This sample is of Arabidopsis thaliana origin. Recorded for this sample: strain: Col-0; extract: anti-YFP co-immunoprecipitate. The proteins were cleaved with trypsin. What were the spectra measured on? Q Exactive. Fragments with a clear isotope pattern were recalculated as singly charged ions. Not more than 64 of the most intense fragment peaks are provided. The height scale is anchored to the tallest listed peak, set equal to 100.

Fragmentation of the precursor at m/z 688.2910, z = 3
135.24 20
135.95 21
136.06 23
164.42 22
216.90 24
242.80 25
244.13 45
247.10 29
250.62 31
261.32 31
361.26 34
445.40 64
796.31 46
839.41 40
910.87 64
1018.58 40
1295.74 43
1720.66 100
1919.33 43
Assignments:
244.13  b3
796.31  y13++
839.41  y7
1720.66  y14
Call: SGVVEDDDYEDDNHQVAR
Reliability: 60%
Competing matches: n/a
Measured neutral mass: 2061.851 Da